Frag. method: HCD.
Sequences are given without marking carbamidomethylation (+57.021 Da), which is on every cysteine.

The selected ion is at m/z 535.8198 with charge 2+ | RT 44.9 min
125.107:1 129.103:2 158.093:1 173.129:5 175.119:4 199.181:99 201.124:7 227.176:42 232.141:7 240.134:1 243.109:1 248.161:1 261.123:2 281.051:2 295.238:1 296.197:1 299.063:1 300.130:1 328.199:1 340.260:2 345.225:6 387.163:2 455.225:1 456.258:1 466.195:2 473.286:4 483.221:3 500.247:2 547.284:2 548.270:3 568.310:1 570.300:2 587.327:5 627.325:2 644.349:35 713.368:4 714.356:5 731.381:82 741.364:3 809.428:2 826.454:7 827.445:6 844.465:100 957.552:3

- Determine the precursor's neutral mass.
  In daltons, 1069.625, from (m/z − 1.00728) × 2.

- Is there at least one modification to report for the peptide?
  No, there is none to report.

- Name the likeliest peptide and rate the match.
  LILSGNQLGR
How sure: 99%

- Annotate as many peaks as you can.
  175.12 -> y1 | 232.14 -> y2 | 345.23 -> y3 | 473.29 -> y4 | 587.33 -> y5 | 644.35 -> y6 | 731.38 -> y7 | 844.47 -> y8 | 957.55 -> y9 | 227.18 -> b2 | 340.26 -> b3 | 158.09 -> y1-NH3 | 328.20 -> y3-NH3 | 456.26 -> y4-NH3 | 570.30 -> y5-NH3 | 627.33 -> y6-NH3 | 713.37 -> y7-H2O | 714.36 -> y7-NH3 | 826.45 -> y8-H2O | 827.45 -> y8-NH3 | 199.18 -> a2 | 173.13 -> LS-CO internal | 201.12 -> LS internal | 243.11 -> NQ internal | 300.13 -> GNQ internal | 387.16 -> SGNQ internal